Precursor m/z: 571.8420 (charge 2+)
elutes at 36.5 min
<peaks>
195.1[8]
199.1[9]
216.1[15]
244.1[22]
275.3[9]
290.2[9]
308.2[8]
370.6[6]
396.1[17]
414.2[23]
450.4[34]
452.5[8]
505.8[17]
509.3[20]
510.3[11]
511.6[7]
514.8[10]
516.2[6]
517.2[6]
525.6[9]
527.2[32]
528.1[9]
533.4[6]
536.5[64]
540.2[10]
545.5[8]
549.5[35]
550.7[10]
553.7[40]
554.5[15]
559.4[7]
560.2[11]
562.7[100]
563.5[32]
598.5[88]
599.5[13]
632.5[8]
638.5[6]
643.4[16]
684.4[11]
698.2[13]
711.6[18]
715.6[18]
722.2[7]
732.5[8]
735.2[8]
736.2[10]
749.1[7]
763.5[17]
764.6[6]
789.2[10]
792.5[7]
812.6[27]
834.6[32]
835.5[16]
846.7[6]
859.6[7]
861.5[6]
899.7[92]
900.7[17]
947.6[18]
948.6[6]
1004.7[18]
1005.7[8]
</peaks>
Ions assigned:
| m/z | ion |
|---|---|
| 216.1 | a(2) |
| 244.1 | b(2) |
| 275.3 | y(2) |
| 414.2 | b(4)-H2O |
| 450.4 | y(8)++ |
| 517.2 | a(5) |
| 527.2 | b(5)-H2O |
| 528.1 | b(5)-H2O iso1 |
| 562.7 | precursor-H2O++ |
| 598.5 | y(5) |
| 599.5 | y(5) iso1 |
| 711.6 | y(6) |
| 812.6 | y(7) |
| 899.7 | y(8) |
| 900.7 | y(8) iso1 |
Likeliest peptide: [Carbamidomethyl]-GESTIPLIKK
Confidence: 0.65
Next best: GE[Carbamidomethyl]STIPLIKK [0.10]
Same sequence; the site is what is uncertain.
Precursor neutral mass: 1141.669 Da

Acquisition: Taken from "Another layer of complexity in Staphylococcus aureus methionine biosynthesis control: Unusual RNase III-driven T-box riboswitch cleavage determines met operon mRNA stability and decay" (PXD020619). The specimen is from Staphylococcus aureus subsp. aureus str. Newman. Experimental condition: strain: Newman; material: cells; medium: chemically defined medium without methionine; treatment: methionine addition after methionine deprivation; dose: 10 mM methionine; time: 240 min after methionine addition; method: Orbitrap Elite, label-free. Proteolytic enzyme: trypsin. Fragmentation type: CID. Fragment masses are of low resolution, good to about 0.5 m/z.